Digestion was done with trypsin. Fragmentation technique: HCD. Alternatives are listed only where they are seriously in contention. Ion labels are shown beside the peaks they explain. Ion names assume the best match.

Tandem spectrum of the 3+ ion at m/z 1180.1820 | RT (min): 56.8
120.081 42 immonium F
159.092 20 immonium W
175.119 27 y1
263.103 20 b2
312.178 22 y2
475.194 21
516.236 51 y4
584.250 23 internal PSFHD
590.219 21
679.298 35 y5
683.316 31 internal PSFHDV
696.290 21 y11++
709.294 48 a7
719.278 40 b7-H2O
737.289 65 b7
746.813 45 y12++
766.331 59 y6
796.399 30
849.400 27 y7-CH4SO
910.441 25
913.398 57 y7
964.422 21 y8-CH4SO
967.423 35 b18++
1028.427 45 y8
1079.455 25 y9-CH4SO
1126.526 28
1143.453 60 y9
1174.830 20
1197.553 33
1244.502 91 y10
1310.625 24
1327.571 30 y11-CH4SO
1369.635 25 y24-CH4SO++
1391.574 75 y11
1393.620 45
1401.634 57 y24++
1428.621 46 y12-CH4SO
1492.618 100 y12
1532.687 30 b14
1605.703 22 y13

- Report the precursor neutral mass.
  Neutral mass = 3 × (m/z − 1.00728) = 3537.524 Da.

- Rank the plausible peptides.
  FDSGSGWPSFHDVINSEAITFTDDFSYGM(+15.99)HR
Match confidence: very strong

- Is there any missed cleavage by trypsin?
  Count: 0.

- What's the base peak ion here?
  The ion y12 gives the peak at m/z 1492.618; it corresponds to the last 12 residues (TFTDDFSYGMHR), charge 1+.

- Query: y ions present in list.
  y1, y2, y4, y5, y6, y7, y8, y9, y10, y11, y12, y13 and y24.

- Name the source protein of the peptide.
  Methionine-R-sulfoxide reductase B3 (MSRB3, Q8IXL7), residues 100 to 130.